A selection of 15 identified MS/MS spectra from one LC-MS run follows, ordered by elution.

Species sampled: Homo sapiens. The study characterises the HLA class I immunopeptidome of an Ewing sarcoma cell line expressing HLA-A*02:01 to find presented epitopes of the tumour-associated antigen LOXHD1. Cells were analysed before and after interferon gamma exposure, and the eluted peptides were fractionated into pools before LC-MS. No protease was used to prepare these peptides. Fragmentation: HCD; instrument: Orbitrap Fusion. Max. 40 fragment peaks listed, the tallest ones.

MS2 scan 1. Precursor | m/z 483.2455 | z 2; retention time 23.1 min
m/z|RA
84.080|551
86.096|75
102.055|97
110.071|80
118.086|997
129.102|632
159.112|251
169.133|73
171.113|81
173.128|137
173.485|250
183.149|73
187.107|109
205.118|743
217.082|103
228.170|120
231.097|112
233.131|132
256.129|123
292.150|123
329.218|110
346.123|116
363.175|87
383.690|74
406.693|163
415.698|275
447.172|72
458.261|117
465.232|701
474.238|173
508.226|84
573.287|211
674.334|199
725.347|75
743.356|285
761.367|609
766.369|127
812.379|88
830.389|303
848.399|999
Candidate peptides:
1. KVTEDTSSV (very high)
Modifications: none; Formula: C39H68N10O18; Taxon: Homo sapiens
Explained peaks:
84.080: immonium K-NH3
102.055: immonium E
118.086: y1+
187.107: y2-H2O+
205.118: y2+
217.082: DT internal
228.170: b2+
231.097: TE internal
292.150: y3+
329.218: b3+
346.123: TED internal
415.698: b8-H2O++
447.172: TEDT internal
458.261: b4+
474.238: p-H2O++
508.226: y5+
573.287: b5+
674.334: b6+
743.356: b7-H2O+
761.367: b7+
830.389: b8-H2O+
848.399: b8+

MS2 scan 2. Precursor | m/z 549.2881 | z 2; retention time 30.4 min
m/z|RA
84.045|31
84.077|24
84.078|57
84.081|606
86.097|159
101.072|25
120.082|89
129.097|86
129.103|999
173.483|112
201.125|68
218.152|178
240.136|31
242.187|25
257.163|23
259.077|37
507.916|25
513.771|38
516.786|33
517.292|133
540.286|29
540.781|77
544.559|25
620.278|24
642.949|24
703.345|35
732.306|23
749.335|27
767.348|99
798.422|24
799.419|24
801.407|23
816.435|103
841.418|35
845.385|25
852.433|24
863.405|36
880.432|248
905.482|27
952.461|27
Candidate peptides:
1. KQM[+15.9949]ESFLKA (very high)
Modifications: oxidation on M3; Formula: C48H80N12O15S; Taxon: Homo sapiens
Explained peaks:
84.045: immonium E-H2O
84.081: immonium K-NH3
86.097: immonium L/I
101.072: immonium Q
120.082: immonium F
201.125: y2-NH3+
218.152: y2+
240.136: b2-NH3+
257.163: b2+
517.292: p-CH4SO++
540.286: p-H2O++
540.781: p-NH3++
620.278: b5+
703.345: b6-CH4SO+
749.335: b6-H2O+
767.348: b6+
816.435: b7-CH4SO+
841.418: y7+
852.433: a7+
863.405: b7-NH3+
880.432: b7+
905.482: y8-CH4SO+
952.461: y8-NH3+

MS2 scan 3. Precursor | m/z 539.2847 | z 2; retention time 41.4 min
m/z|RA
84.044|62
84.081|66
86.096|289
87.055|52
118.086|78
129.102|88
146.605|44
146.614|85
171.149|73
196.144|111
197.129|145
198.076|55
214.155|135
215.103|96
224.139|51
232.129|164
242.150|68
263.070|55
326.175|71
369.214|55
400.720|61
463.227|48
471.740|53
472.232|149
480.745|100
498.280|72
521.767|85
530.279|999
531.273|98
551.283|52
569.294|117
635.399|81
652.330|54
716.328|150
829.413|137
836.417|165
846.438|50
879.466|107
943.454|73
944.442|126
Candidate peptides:
1. QLTKDM[+15.9949]INV (high)
Modifications: oxidation on M6; Formula: C45H80N12O16S; Taxon: Homo sapiens
Explained peaks:
84.044: immonium Q-NH3
84.081: immonium K-NH3
86.096: immonium L/I
87.055: immonium N
118.086: y1+
214.155: a2+
215.103: y2-NH3+
224.139: b2-H2O+
232.129: y2+
242.150: b2+
263.070: DM[+15.9949] internal
471.740: b8-H2O++
472.232: b8-NH3++
480.745: b8++
530.279: p-H2O++
569.294: b5-NH3+
716.328: b6-NH3+
829.413: b7-NH3+
836.417: y7+
846.438: b7+
943.454: b8-NH3+

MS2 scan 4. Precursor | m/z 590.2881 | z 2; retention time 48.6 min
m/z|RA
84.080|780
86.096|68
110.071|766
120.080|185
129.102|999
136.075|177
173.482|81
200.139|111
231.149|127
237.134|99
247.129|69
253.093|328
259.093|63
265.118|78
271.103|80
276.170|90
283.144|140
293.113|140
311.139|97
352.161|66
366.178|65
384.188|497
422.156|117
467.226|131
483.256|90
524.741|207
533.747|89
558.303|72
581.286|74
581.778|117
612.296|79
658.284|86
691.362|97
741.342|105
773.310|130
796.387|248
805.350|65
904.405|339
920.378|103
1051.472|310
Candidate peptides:
1. KFYEEVHDL (very high)
Modifications: none; Formula: C55H78N12O17
Explained peaks:
84.080: immonium K-NH3
86.096: immonium L/I
110.071: immonium H
120.080: immonium F
136.075: immonium Y
237.134: VH internal
247.129: y2+
253.093: HD internal
259.093: EE internal
265.118: YE-CO internal
276.170: b2+
283.144: FY-CO internal
293.113: YE internal
311.139: FY internal
352.161: VHD internal
366.178: y3-H2O+
384.188: y3+
422.156: YEE internal
467.226: b7++
483.256: y4+
524.741: b8++
581.286: p-H2O++
581.778: p-NH3++
612.296: y5+
741.342: y6+
796.387: b6+
904.405: y7+
1051.472: y8+

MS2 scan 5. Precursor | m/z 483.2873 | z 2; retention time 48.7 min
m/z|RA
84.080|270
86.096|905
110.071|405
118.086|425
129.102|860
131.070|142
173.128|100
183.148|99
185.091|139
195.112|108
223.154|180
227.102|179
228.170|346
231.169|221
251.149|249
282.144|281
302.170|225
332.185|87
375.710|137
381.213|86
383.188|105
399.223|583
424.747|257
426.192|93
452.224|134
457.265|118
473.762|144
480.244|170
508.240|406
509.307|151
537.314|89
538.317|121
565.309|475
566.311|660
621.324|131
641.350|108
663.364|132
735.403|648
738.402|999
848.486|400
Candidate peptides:
1. KVPPSPELV (very high)
Modifications: none; Formula: C45H76N10O13; Taxon: Homo sapiens
Explained peaks:
84.080: immonium K-NH3
86.096: immonium L/I
118.086: y1+
185.091: PS internal
195.112: PP internal
227.102: PE internal
228.170: b2+
231.169: y2+
282.144: PPS internal
381.213: VPPS internal
424.747: b8++
457.265: y4+
508.240: PPSPE internal
509.307: b5+
621.324: PPSPEL internal
641.350: y6+
735.403: b7+
738.402: y7+
848.486: b8+
Apparently also in the isolation window: HLSNIPPSV (2+, m/z 482.27): b2+ 251.149, y3+ 302.170, y4+ 399.223, b4+ 452.224, b5+ 565.309

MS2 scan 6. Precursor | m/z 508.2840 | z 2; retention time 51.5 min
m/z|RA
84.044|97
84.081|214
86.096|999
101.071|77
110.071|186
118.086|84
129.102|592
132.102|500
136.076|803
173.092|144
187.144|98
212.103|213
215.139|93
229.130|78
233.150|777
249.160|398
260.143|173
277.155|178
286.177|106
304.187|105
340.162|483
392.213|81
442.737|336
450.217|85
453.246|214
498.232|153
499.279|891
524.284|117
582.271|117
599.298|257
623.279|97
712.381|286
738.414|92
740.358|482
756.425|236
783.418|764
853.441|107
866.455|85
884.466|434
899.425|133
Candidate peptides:
1. KMPNQIATL (very high)
Modifications: none; Formula: C44H78N12O13S; Taxon: Homo sapiens
Explained peaks:
84.044: immonium Q-NH3
84.081: immonium K-NH3
86.096: immonium L/I
101.071: immonium Q
132.102: y1+
173.092: AT internal
212.103: PN internal
215.139: y2-H2O+
233.150: y2+
260.143: b2+
286.177: y3-H2O+
304.187: y3+
340.162: PNQ internal
392.213: b7++
442.737: b8++
453.246: PNQI internal
499.279: p-H2O++
524.284: PNQIA internal
582.271: b5-NH3+
599.298: b5+
712.381: b6+
738.414: y7-H2O+
756.425: y7+
783.418: b7+
866.455: b8-H2O+
884.466: b8+

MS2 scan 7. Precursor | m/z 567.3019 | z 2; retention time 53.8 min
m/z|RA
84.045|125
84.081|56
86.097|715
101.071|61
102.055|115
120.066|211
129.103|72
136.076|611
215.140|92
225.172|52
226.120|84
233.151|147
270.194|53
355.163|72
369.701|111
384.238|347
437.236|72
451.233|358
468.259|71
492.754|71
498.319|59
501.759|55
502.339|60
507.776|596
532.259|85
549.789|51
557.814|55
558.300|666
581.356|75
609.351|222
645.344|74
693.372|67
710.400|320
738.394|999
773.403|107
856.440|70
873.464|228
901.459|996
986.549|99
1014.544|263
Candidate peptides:
1. RLNPQEYLT (very high)
Modifications: none; Formula: C50H80N14O16
Explained peaks:
84.045: immonium E-H2O
86.097: immonium L/I
101.071: immonium Q
102.055: y1-H2O+
120.066: y1+
136.076: immonium Y
215.140: y2-H2O+
226.120: PQ internal
233.151: y2+
270.194: b2+
355.163: PQE internal
369.701: b6++
384.238: b3+
451.233: b7++
507.776: b8++
558.300: p-H2O++
581.356: a5+
609.351: b5+
710.400: a6+
738.394: b6+
873.464: a7+
901.459: b7+
986.549: a8+
1014.544: b8+

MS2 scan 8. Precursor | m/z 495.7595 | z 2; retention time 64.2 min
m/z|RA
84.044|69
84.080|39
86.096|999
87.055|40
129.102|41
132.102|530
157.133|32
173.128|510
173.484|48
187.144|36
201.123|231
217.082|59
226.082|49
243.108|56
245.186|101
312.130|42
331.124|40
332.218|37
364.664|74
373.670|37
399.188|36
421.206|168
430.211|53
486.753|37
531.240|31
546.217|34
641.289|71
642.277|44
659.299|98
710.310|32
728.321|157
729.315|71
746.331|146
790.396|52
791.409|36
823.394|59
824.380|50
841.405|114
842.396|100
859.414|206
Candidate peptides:
1. SLSENQSLL (very high)
Modifications: none; Formula: C41H71N11O17
Explained peaks:
84.044: immonium E-H2O
86.096: immonium L/I
87.055: immonium N
132.102: y1+
173.128: a2+
201.123: b2+
217.082: SE internal
243.108: NQ internal
245.186: y2+
331.124: SEN internal
332.218: y3+
399.188: b4-H2O+
486.753: p-H2O++
531.240: b5+
641.289: b6-H2O+
642.277: b6-NH3+
659.299: b6+
728.321: b7-H2O+
746.331: b7+
790.396: y7+
841.405: b8-H2O+
842.396: b8-NH3+
859.414: b8+

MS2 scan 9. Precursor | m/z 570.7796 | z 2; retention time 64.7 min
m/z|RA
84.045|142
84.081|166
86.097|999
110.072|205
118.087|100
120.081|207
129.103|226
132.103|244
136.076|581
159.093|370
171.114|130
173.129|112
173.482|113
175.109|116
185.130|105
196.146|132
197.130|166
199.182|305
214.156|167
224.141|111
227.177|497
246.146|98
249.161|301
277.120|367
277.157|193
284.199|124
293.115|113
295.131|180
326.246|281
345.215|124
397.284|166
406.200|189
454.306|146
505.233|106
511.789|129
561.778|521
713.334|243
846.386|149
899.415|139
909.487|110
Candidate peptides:
1. QLWPHM[+15.9949]EAL (high)
Modifications: oxidation on M6; Formula: C52H77N13O14S; Taxon: Homo sapiens
Explained peaks:
84.045: immonium E-H2O
86.097: immonium L/I
110.072: immonium H
132.103: y1+
159.093: immonium W
185.130: y2-H2O+
214.156: a2+
224.141: b2-H2O+
505.233: b8++
561.778: p-H2O++
713.334: y6+
899.415: y7+

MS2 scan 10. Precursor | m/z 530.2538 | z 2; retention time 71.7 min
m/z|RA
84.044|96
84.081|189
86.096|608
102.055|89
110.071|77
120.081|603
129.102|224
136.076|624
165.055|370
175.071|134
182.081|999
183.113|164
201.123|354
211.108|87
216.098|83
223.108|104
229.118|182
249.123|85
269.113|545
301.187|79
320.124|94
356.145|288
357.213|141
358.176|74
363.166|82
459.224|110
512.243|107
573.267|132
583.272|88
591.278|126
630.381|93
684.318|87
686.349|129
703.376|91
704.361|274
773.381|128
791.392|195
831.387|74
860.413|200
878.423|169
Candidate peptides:
1. EVFTGGISSY (very high)
Modifications: none; Formula: C48H70N10O17; Taxon: Homo sapiens
Explained peaks:
84.044: immonium E-H2O
86.096: immonium L/I
102.055: a1+
120.081: immonium F
136.076: immonium Y
175.071: SS internal
182.081: y1+
201.123: a2+
211.108: b2-H2O+
216.098: TGG internal
229.118: b2+
249.123: FT internal
269.113: y2+
356.145: y3+
358.176: b3-H2O+
363.166: FTGG internal
459.224: b4-H2O+
573.267: b6-H2O+
583.272: y6+
591.278: b6+
684.318: y7+
686.349: b7-H2O+
704.361: b7+
773.381: b8-H2O+
791.392: b8+
831.387: y8+
860.413: b9-H2O+
878.423: b9+

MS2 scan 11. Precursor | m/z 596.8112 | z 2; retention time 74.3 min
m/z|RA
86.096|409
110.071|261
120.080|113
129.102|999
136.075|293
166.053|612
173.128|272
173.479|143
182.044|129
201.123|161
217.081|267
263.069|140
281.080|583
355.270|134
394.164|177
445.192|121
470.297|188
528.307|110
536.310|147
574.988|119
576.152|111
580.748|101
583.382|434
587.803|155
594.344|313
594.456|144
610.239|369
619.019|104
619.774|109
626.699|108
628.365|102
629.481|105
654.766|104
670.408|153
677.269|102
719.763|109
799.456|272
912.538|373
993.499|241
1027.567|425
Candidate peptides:
1. KLLDISELDM[+15.9949] (very high)
Modifications: oxidation on M10; Formula: C51H89N11O19S; Taxon: Homo sapiens
Explained peaks:
86.096: immonium L/I
166.053: y1+
173.128: IS-CO internal
201.123: IS internal
217.081: y2-CH4SO+
263.069: y2-H2O+
281.080: y2+
355.270: b3+
394.164: y3+
445.192: DISE internal
470.297: b4+
583.382: b5+
587.803: p-H2O++
610.239: y5+
670.408: b6+
799.456: b7+
912.538: b8+
1027.567: b9+

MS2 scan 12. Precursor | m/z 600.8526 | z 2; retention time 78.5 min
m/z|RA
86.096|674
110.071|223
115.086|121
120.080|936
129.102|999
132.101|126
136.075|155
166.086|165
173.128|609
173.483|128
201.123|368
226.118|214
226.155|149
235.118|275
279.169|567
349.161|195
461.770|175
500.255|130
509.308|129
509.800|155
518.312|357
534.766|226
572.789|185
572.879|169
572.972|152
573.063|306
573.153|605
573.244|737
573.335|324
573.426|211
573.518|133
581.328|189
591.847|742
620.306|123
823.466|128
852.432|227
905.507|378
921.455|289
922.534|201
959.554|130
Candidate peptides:
1. QLLKDPQVLF (high)
Modifications: none; Formula: C57H93N13O15
Explained peaks:
86.096: immonium L/I
120.080: immonium F
166.086: y1+
226.118: PQ internal
279.169: y2+
461.770: b8++
509.308: b9-H2O++
509.800: b9-NH3++
518.312: b9++
581.328: b5-NH3+
591.847: p-H2O++
823.466: b7+
905.507: b8-NH3+
922.534: b8+
959.554: y8+

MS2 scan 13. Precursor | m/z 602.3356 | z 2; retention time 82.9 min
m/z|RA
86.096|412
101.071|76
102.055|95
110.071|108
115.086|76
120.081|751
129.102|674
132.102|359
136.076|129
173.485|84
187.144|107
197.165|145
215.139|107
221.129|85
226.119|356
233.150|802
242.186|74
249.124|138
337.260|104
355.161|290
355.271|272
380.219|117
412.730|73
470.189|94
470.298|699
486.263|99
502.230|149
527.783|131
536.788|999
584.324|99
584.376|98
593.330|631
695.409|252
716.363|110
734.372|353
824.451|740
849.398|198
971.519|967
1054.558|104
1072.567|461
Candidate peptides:
1. KLLDPQEFTL (very high)
Modifications: none; Formula: C56H90N12O17; Taxon: Homo sapiens
Explained peaks:
86.096: immonium L/I
101.071: immonium Q
102.055: immonium E
120.081: immonium F
132.102: y1+
215.139: y2-H2O+
221.129: FT-CO internal
226.119: PQ internal
233.150: y2+
242.186: b2+
249.124: FT internal
337.260: b3-H2O+
355.161: PQE internal
355.271: b3+
380.219: y3+
412.730: b7++
470.189: DPQE internal
470.298: b4+
486.263: b8++
502.230: PQEF internal
527.783: b9-H2O++
536.788: b9++
593.330: p-H2O++
695.409: b6+
716.363: y6-H2O+
734.372: y6+
824.451: b7+
849.398: y7+
971.519: b8+
1054.558: b9-H2O+
1072.567: b9+

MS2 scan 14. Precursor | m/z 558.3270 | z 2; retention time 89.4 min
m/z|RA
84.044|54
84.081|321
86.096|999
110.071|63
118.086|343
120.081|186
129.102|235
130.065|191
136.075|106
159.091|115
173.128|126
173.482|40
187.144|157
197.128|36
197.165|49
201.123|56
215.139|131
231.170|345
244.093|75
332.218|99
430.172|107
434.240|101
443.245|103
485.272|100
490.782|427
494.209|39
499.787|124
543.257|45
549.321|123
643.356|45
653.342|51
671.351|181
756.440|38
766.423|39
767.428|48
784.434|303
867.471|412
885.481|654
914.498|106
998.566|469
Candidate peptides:
1. KINEWLTLV (very high)
Modifications: none; Formula: C53H86N12O14; Taxon: Homo sapiens
Explained peaks:
84.044: immonium E-H2O
84.081: immonium K-NH3
86.096: immonium L/I
118.086: y1+
159.091: immonium W
187.144: LT-CO internal
197.128: LT-H2O internal
215.139: LT internal
231.170: y2+
244.093: NE internal
332.218: y3+
430.172: NEW internal
434.240: b7-H2O++
443.245: b7++
485.272: b4+
490.782: b8-H2O++
499.787: b8++
543.257: INEW internal
549.321: p-H2O++
643.356: a5+
653.342: b5-H2O+
671.351: b5+
756.440: a6+
766.423: b6-H2O+
784.434: b6+
867.471: b7-H2O+
885.481: b7+
998.566: b8+

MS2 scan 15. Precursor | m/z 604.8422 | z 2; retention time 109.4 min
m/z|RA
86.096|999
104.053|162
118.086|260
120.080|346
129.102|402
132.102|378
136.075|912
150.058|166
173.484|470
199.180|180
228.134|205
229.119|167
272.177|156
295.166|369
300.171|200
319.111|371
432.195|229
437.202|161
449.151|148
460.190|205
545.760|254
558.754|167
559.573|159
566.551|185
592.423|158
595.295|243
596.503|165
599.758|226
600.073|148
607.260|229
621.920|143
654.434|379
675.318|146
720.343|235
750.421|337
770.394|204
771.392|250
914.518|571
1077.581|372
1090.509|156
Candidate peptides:
1. KLWIIMEYL (high)
Modifications: none; Formula: C60H93N11O13S
Explained peaks:
86.096: immonium L/I
104.053: immonium M
132.102: y1+
136.075: immonium Y
295.166: y2+
654.434: b5+
914.518: b7+
1077.581: b8+